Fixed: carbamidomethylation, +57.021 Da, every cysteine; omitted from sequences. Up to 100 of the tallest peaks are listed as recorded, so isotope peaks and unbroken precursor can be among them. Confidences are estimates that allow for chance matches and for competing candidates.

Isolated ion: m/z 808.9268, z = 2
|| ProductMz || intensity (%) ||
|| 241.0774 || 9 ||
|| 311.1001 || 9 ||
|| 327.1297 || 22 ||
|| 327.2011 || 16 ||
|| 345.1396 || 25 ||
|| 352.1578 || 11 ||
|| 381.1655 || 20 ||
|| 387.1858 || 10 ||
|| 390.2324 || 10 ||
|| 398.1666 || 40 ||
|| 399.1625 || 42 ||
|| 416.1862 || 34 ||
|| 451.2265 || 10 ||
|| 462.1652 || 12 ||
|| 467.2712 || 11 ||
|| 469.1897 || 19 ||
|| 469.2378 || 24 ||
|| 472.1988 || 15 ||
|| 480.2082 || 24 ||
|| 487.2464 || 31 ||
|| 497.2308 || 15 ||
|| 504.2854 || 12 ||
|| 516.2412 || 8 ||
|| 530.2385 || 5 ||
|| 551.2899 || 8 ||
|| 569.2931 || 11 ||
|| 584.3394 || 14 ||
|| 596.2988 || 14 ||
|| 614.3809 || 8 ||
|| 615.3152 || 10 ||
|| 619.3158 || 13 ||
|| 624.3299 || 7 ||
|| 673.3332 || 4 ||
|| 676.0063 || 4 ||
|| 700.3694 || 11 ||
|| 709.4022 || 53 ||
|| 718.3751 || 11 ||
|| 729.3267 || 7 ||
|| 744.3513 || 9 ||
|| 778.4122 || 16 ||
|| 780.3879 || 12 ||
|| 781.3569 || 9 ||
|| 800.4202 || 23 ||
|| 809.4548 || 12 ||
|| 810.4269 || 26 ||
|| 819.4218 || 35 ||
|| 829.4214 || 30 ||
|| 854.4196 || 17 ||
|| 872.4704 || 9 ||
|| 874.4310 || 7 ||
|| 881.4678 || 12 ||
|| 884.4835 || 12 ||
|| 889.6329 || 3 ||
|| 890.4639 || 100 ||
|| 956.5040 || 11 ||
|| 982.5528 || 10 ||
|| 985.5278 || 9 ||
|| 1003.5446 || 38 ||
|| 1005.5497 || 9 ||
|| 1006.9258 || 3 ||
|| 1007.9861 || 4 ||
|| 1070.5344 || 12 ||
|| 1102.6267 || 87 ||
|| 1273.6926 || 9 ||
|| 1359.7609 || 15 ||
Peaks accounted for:
y3 +DKK 390.2324
y4 +N 504.2854
y5 +D 619.3158
y6 +V 718.3751
y7 +T 819.4218
y8 +A 890.4639
y9 +L 1003.5446
y10 +V 1102.6267
y13 +SAV 1359.7609
b3 +EQS 345.1396
b4 +A 416.1862
y4-NH3 487.2464
y6-H2O 700.3694
y9-H2O 985.5278
b2-NH3 241.0774
b3-H2O 327.1297
b4-H2O 398.1666
b5-H2O 497.2308
b6-H2O 596.2988
b7-H2O 709.4022
b9-H2O 881.4678
precursor-NH3^2+ 800.4202
Ranked matches:
  EQSAVVLATVDNDKK, probability 0.99
Modified residues: none
Monoisotopic mass: 1615.8417 Da
Mass error: -1.6 ppm
Matched intensity: 54%
Source protein: Regucalcin (RGN, Q15493)
Residues: 84-98
Organism: Homo sapiens
Precursor neutral mass: 1615.839 Da

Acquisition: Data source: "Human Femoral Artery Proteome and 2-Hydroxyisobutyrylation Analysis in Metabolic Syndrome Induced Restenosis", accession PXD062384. The sample was sourced from Homo sapiens. The proteins were cleaved with trypsin. Mass spectrometer used: timsTOF Pro. Multiply charged fragments may be listed at their singly charged m/z, since the data were charge-deconvoluted.